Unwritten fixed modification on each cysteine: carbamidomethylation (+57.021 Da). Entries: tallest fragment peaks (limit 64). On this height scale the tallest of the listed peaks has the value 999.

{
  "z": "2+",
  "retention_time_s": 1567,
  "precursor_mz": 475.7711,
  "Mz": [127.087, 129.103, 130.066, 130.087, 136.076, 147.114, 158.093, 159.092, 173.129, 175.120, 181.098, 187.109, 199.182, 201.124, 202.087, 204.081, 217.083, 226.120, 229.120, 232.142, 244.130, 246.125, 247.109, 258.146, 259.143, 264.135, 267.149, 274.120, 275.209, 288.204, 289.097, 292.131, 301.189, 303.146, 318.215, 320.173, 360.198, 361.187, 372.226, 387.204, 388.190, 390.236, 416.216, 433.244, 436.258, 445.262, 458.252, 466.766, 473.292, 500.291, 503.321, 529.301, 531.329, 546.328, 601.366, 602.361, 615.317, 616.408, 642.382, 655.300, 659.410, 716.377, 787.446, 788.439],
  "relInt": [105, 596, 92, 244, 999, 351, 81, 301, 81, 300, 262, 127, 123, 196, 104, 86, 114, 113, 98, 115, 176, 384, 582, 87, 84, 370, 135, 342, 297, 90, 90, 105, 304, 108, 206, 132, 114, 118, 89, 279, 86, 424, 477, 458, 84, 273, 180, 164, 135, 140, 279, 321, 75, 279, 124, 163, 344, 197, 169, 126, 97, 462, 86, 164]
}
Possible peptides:
* QYLLDK(+43.01)K - 0.90
Modifications: carbamylation on K6
Precursor mass error: +4.6 ppm
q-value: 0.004
Protein match: Gamma-crystallin S (CRYGS, P22914)
Position in protein: 149-155
Taxon: Homo sapiens
Precursor neutral mass: 949.528 Da
Interpreted peaks: 136.076 [imm Y]; 129.103 [y1-H2O]; 416.216 [y3-NH3]; 433.244 [y3]; 264.135 [a2]; 147.114 [y1]; 615.317 [b5-H2O]; 274.120 [b2-H2O]; 529.301 [y4-NH3]; 301.189 [y2-NH3]; 546.328 [y4]; 387.204 [b3-H2O]; 130.087 [y1-NH3]; 318.215 [y2]; 201.124 [int. LD-CO]; 642.382 [y5-NH3]; 466.766 [prec-H2O 2+]; 500.291 [b4-H2O]; 292.131 [b2]; 229.120 [int. LD]; 659.410 [y5]; 388.190 [b3-NH3]

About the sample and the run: Origin (species): Homo sapiens. Conditions of this sample: material: lens fiber cells; extract: urea-insoluble fraction. Proteins were subjected to digestion with trypsin. Spectra were acquired by HCD fragmentation; the instrument was Q Exactive.